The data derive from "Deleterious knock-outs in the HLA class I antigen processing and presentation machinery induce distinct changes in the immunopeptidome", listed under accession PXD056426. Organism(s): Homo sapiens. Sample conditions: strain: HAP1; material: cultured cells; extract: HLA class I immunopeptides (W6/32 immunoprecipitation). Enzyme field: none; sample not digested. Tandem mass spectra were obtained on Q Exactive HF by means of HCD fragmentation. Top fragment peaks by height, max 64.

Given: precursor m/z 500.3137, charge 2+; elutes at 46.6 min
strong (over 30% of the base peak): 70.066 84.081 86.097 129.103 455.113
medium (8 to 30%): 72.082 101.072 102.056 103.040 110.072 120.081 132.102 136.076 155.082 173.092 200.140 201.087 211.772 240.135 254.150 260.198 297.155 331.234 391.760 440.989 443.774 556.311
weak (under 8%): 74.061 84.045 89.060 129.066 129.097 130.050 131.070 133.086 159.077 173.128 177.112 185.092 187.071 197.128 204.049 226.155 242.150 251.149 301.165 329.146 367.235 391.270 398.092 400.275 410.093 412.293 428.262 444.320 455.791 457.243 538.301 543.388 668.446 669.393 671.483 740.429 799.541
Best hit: AEQKVIAKL
How sure: 99%
PTMs: none
Monoisotopic mass: 998.6124 Da
Precursor mass error: +0.4 ppm
Intensity explained: 41%
Cleavages seen: 7 of 8
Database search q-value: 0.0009
Protein match: WD repeat-containing protein 17 (WDR17, Q8IZU2)
Observed mass: 998.613 Da
Peak assignments: {"immonium V": 72.082, "immonium E-H2O": 84.045, "immonium K-NH3": 84.081, "immonium L/I": 86.097, "immonium Q": 101.072, "immonium E": 102.056, "y1": 132.102, "a2": 173.092, "b2": 201.087, "y2": 260.198, "b3": 329.146, "y3": 331.234, "y7-NH3²⁺": 391.760, "y7²⁺": 400.275, "KVIA internal": 412.293, "y4": 444.320, "y8-H2O²⁺": 455.791, "b4": 457.243, "b5-H2O": 538.301, "y5": 543.388, "b5": 556.311, "b6": 669.393, "y6": 671.483, "b7": 740.429, "y7": 799.541}